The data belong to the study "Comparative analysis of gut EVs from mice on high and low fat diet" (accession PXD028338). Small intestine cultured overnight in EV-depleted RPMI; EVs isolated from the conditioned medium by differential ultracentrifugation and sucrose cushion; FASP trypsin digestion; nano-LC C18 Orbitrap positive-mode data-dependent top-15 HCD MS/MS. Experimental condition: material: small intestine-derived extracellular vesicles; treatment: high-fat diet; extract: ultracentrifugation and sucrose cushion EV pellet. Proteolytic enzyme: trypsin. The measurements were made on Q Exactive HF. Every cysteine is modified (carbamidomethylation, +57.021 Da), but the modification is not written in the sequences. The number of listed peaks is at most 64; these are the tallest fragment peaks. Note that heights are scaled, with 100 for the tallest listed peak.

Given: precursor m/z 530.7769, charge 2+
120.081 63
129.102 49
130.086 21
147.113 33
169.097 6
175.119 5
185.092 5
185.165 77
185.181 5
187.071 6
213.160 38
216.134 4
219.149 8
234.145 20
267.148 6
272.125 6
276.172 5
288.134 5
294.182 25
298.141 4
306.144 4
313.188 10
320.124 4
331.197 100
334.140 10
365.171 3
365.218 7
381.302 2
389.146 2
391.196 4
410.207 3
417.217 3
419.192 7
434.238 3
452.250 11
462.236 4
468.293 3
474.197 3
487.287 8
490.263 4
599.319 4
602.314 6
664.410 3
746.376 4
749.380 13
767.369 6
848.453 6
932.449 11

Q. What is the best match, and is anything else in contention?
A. KGEFFSAFK
Conf.: high
Alternative assignments: none close

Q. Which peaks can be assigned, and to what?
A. 120.08 imm F, 129.10 y(1)-H2O, 147.11 y(1), 294.18 y(2), 130.09 y(1)-NH3, 932.45 y(8), 452.25 y(4), 334.14 int GEF, 365.22 y(3), 169.10 b(2)-NH3, 767.37 b(7), 276.17 y(2)-H2O, 288.13 int FSA-H2O, 599.32 y(5), 298.14 b(3)-NH3, 462.24 b(4), 306.14 int FSA, 434.24 y(4)-H2O

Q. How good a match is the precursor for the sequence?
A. Taking 530.7767 as the calculated m/z, the error equals +0.3 ppm.

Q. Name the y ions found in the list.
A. y1, y2, y3, y4, y5 and y8.

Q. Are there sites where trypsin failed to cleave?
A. Yes; the enzyme missed 1, after K1.